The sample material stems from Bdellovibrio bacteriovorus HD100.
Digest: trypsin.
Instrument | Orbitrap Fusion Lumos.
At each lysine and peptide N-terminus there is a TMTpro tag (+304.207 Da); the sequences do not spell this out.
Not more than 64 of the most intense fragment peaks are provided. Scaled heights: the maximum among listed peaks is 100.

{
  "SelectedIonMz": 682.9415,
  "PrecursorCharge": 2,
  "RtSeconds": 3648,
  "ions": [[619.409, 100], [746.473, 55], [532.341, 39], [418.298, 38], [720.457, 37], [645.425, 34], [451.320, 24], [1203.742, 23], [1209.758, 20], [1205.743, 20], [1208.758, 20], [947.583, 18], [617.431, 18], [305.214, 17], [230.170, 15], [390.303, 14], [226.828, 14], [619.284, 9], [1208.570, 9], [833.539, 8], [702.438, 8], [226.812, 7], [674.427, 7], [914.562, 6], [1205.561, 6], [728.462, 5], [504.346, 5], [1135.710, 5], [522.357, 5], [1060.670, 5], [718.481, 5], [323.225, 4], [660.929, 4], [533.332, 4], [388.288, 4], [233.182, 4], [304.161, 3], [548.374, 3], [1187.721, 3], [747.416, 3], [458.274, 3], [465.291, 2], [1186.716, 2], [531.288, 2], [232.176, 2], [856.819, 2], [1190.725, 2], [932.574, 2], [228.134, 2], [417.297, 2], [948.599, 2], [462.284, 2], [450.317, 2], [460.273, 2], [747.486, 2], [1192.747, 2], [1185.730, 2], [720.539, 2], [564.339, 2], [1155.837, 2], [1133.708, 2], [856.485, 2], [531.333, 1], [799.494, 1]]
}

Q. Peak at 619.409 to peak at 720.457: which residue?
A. The step is 101.048; threonine (T) has residue mass 101.048 and matches it.

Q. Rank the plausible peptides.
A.
1. LNITPAK (99%)

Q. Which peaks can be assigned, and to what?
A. y3 (619.409), b4 (746.473), b2 (532.341), b1 (418.298), y4 (720.457), b3 (645.425), y1 (451.320), y6 (947.583), a3 (617.431), intact tag (305.214), a1 (390.303), y5 (833.539), parent-NH3++ (674.427), b6 (914.562), b4-H2O (728.462), a2 (504.346), y2 (522.357), a4 (718.481), y6-H2O++ (465.291), int NI (228.134)